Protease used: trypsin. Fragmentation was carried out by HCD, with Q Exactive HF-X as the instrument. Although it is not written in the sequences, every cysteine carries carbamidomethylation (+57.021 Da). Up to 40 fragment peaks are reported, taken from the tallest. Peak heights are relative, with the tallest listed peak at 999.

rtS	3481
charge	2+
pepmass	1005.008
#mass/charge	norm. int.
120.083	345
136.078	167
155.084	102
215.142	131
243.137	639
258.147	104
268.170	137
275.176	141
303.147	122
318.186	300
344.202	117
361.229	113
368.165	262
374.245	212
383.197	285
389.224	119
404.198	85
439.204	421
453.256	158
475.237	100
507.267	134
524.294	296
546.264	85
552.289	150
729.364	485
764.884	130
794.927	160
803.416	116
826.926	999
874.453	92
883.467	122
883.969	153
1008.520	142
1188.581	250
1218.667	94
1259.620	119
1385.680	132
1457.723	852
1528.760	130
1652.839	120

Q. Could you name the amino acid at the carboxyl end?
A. Phenylalanine, i.e. F.

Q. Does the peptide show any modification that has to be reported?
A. No, there is none to report.

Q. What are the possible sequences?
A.
1. LGFYAPTAGQEASQLATHF - 0.99

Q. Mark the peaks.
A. 120.083 [immonium F], 136.078 [immonium Y], 303.147 [y2], 318.186 [b3], 368.165 [int GFY], 404.198 [y3], 439.204 [int GFYA], 475.237 [y4], 524.294 [a5], 552.289 [b5], 729.364 [y14^2], 764.884 [y15^2], 803.416 [y7], 874.453 [y8], 1188.581 [y11], 1259.620 [y12], 1457.723 [y14], 1528.760 [y15]

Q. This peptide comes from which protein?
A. Pyruvate dehydrogenase E1 component subunit alpha (pdhA, A0A1D2LH44, Brochothrix thermosphacta), residues 75 to 93.

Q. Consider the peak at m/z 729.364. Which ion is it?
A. The m/z 729.364 peak is y14^2, meaning the last 14 residues (PTAGQEASQLATHF), charge 2+.

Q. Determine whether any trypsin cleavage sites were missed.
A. It has none.